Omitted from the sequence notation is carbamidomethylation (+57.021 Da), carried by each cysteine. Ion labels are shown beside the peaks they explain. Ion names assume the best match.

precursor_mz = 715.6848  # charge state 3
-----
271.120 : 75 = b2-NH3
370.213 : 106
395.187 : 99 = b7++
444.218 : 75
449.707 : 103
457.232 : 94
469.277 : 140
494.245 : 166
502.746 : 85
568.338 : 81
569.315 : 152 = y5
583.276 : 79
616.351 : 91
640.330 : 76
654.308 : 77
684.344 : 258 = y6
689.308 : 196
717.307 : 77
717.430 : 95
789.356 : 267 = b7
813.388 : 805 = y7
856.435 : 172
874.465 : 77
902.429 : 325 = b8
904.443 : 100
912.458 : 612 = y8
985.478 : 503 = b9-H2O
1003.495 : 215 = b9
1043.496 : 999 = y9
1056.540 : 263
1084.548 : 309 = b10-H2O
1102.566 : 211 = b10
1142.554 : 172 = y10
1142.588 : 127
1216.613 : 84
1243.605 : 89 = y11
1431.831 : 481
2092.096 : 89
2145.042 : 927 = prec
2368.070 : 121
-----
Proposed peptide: MRPSTDTITVMVEN[+0.9840]SHGLR
Reliability: about even
Neutral mass: 2144.033 Da

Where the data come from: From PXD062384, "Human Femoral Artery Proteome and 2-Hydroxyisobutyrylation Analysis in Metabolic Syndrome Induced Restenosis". Source species: Homo sapiens. Digestion: trypsin. The mass spectrometer was timsTOF Pro. The peak lists were processed by MaxQuant, which moves fragments of known charge to their 1+ m/z.